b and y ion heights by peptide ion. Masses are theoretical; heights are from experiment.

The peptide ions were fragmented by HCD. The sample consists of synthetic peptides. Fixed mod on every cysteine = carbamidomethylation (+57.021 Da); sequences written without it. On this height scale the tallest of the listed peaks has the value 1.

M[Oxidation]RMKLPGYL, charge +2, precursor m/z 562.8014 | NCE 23
497.254 ... 1.000 (b8^2)
449.239 ... 0.627 (y4)
676.363 ... 0.588 (b5)
295.165 ... 0.101 (y2)
415.722 ... 0.059 (b7^2)
830.438 ... 0.048 (b7)
387.212 ... 0.045 (b6^2)
132.102 ... 0.032 (y1)

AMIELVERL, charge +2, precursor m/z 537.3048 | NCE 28
758.441 ... 1.000 (y6)
629.398 ... 0.711 (y5)
871.525 ... 0.682 (y7)
203.085 ... 0.496 (b2)
516.314 ... 0.407 (y4)
436.266 ... 0.156 (y7^2)
417.246 ... 0.153 (y3)
316.169 ... 0.137 (b3)
445.212 ... 0.108 (b4)
288.203 ... 0.058 (y2)
558.296 ... 0.036 (b5)
942.508 ... 0.025 (b8)
132.102 ... 0.023 (y1)
471.758 ... 0.019 (b8^2)
501.786 ... 0.018 (y8^2)
657.364 ... 0.016 (b6)
1002.565 ... 0.014 (y8)
315.203 ... 0.013 (y5^2)
379.724 ... 0.011 (y6^2)

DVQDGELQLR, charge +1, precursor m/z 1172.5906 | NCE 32
715.410 ... 1.000 (y6)
1057.564 ... 0.310 (y9)
529.346 ... 0.186 (y4)
175.119 ... 0.145 (y1)
644.252 ... 0.119 (b6)
343.161 ... 0.065 (b3)
757.336 ... 0.063 (b7)
416.262 ... 0.046 (y3)
830.437 ... 0.040 (y7)
458.188 ... 0.033 (b4)

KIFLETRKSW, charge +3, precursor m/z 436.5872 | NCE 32
533.788 ... 1.000 (y8^2)
806.416 ... 0.923 (y6)
919.500 ... 0.855 (y7)
590.330 ... 0.458 (y9^2)
460.253 ... 0.430 (y7^2)
677.373 ... 0.412 (y5)
339.190 ... 0.360 (y5^2)
1066.568 ... 0.215 (y8)
205.097 ... 0.200 (y1)
292.129 ... 0.138 (y2)
403.711 ... 0.091 (y6^2)
888.530 ... 0.078 (b7)
576.325 ... 0.071 (y4)
420.224 ... 0.066 (y3)
242.186 ... 0.052 (b2)
389.255 ... 0.037 (b3)
552.332 ... 0.035 (b9^2)
508.816 ... 0.016 (b8^2)

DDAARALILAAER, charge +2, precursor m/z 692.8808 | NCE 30
577.854 ... 1.000 (y11^2)
635.367 ... 0.515 (y12^2)
175.119 ... 0.165 (y1)
856.525 ... 0.070 (y8)
1210.643 ... 0.067 (b12)
672.404 ... 0.056 (y6)
559.320 ... 0.046 (y5)
302.098 ... 0.045 (b3)
785.488 ... 0.035 (y7)
446.236 ... 0.031 (y4)
529.237 ... 0.031 (b5)
826.442 ... 0.030 (b8)
1010.563 ... 0.029 (b10)
939.526 ... 0.026 (b9)
231.061 ... 0.023 (b2)
1081.600 ... 0.019 (b11)
375.199 ... 0.017 (y3)
470.267 ... 0.016 (b9^2)
505.785 ... 0.016 (b10^2)
373.135 ... 0.015 (b4)
713.358 ... 0.014 (b7)
542.335 ... 0.012 (y10^2)
506.817 ... 0.009 (y9^2)
600.274 ... 0.007 (b6)
304.162 ... 0.006 (y2)
413.725 ... 0.006 (b8^2)
541.304 ... 0.002 (b11^2)
357.182 ... 0.002 (b7^2)

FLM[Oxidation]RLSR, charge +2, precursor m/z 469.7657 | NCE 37
175.119 ... 1.000 (y1)
375.235 ... 0.364 (y3)
261.160 ... 0.282 (b2)
396.231 ... 0.247 (y6^2)
266.172 ... 0.200 (y4^2)
262.151 ... 0.127 (y2)
764.412 ... 0.033 (b6)

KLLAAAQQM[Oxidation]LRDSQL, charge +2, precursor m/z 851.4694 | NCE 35
426.307 ... 1.000 (b4)
242.186 ... 0.967 (b2)
355.270 ... 0.917 (b3)
1205.594 ... 0.575 (y10)
1347.669 ... 0.561 (y12)
618.321 ... 0.559 (y5)
1134.557 ... 0.549 (y9)
497.345 ... 0.538 (b5)
1276.631 ... 0.501 (y11)
132.102 ... 0.453 (y1)
721.893 ... 0.395 (b13^2)
1460.753 ... 0.328 (y13)
1006.499 ... 0.303 (y8)
731.405 ... 0.281 (y6)
568.382 ... 0.259 (b6)

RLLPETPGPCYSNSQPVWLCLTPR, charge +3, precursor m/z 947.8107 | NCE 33
1141.619 ... 1.000 (y9)
710.420 ... 0.594 (b6)
383.277 ... 0.587 (b3)
945.497 ... 0.466 (y7)
272.172 ... 0.378 (y2)
646.334 ... 0.317 (y5)
759.418 ... 0.296 (y6)
609.372 ... 0.239 (b5)
864.494 ... 0.191 (b8)
373.219 ... 0.155 (y3)
948.967 ... 0.141 (b17^2)
1121.577 ... 0.126 (b10)
1044.566 ... 0.119 (y8)
571.313 ... 0.101 (y9^2)
1269.677 ... 0.089 (y10)
1284.641 ... 0.083 (b11)
486.303 ... 0.072 (y4)
1700.806 ... 0.071 (b15)
1356.709 ... 0.070 (y11)
175.119 ... 0.070 (y1)
1371.673 ... 0.063 (b12)
786.877 ... 0.047 (b14^2)
1557.784 ... 0.046 (y13)
270.192 ... 0.043 (b2)
1470.752 ... 0.039 (y12)
1485.715 ... 0.031 (b13)
642.824 ... 0.029 (b11^2)
561.292 ... 0.027 (b10^2)

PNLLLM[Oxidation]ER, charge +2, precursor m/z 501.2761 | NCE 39
212.103 ... 1.000 (b2)
175.119 ... 0.396 (y1)
564.281 ... 0.333 (y4)
325.187 ... 0.308 (b3)
677.365 ... 0.219 (y5)
904.492 ... 0.172 (y7)
790.449 ... 0.158 (y6)
451.197 ... 0.109 (y3)
304.162 ... 0.063 (y2)
438.271 ... 0.024 (b4)

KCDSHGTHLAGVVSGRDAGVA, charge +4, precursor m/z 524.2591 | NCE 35
635.971 ... 1.000 (b19^3)
582.764 ... 0.629 (b11^2)
462.193 ... 0.623 (b8^2)
518.735 ... 0.483 (b9^2)
732.363 ... 0.456 (y8)
632.299 ... 0.448 (b12^2)
554.254 ... 0.446 (b10^2)
953.453 ... 0.256 (b19^2)
645.331 ... 0.152 (y7)
616.964 ... 0.147 (b18^3)
889.424 ... 0.127 (b17^2)
388.845 ... 0.103 (b11^3)
593.285 ... 0.092 (b17^3)
831.432 ... 0.085 (y9)
681.833 ... 0.078 (b13^2)
189.123 ... 0.072 (y2)
668.994 ... 0.069 (b20^3)
404.160 ... 0.061 (b3)
786.320 ... 0.054 (b7)
628.251 ... 0.048 (b5)
923.379 ... 0.047 (b8)
289.133 ... 0.033 (b2)
924.942 ... 0.030 (b18^2)
369.838 ... 0.024 (b10^3)
1036.463 ... 0.020 (b9)
588.310 ... 0.018 (y6)
987.522 ... 0.017 (y11)
346.159 ... 0.016 (b9^3)
554.943 ... 0.011 (b16^3)
421.868 ... 0.010 (b12^3)
366.685 ... 0.008 (y8^2)

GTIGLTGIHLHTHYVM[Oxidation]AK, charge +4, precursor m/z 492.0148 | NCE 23
565.300 ... 1.000 (y15^3)
602.994 ... 0.588 (y16^3)
508.598 ... 0.138 (y13^3)
546.292 ... 0.127 (y14^3)
159.076 ... 0.101 (b2)
762.393 ... 0.096 (y13^2)
711.869 ... 0.055 (y12^2)
626.816 ... 0.044 (y10^2)
627.317 ... 0.043 (y5)
474.915 ... 0.038 (y12^3)
847.446 ... 0.037 (y15^2)
147.113 ... 0.028 (y1)
329.182 ... 0.025 (b4)
272.160 ... 0.025 (b3)
558.287 ... 0.024 (y9^2)
433.215 ... 0.020 (y7^2)
606.982 ... 0.019 (b17^3)
365.185 ... 0.015 (y3)
418.213 ... 0.013 (y10^3)